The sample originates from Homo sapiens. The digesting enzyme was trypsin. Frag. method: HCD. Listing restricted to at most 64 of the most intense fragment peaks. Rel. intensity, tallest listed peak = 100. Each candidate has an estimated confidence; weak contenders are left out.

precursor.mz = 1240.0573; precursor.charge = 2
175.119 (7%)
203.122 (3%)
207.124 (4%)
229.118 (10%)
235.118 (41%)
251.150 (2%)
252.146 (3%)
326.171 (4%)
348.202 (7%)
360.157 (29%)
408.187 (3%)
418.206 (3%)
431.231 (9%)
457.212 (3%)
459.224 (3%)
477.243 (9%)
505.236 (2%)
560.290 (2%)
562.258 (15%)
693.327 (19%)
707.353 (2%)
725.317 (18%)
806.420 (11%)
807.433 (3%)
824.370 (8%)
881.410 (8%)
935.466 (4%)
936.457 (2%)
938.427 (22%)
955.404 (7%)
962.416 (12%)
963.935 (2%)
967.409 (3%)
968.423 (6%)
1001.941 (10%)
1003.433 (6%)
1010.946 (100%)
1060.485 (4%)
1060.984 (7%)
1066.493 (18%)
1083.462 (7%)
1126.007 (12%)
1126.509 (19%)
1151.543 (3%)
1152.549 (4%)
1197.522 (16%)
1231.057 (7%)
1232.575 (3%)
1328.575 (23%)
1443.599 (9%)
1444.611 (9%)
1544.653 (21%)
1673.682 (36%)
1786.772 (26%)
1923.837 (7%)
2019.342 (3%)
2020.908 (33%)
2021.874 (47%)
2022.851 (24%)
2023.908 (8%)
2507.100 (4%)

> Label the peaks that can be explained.
y1 175.119, y4 418.206, y5 505.236, y6 562.258, y7 725.317, y9 881.410, y10 938.427, y11 1066.493, y12 1197.522, y13 1328.575, y14 1443.599, y15 1544.653, y16 1673.682, y17 1786.772, y18 1923.837, y18^2+ 962.416, y19 2020.908, y19^2+ 1010.946, y20^2+ 1060.485, y21^2+ 1126.007, b2 229.118, b3 360.157, b4 459.224, b6 693.327, b7 806.420, b8 935.466, b10 1151.543, y19-H2O^2+ 1001.941, a4 431.231, precursor-H2O^2+ 1231.057, int(PH-CO) 207.124, int(PH) 235.118, int(HL) 251.150, int(PHL) 348.202, int(PHLE) 477.243, y20^2+ isotope 1060.984, y21^2+ isotope 1126.509, y14 isotope 1444.611

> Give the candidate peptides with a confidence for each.
LDMVPHLETDMMQGGVYGSGGER [99%]

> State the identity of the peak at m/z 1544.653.
That peak, m/z 1544.653, is y15: the last 15 residues (TDMMQGGVYGSGGER), charge 1+.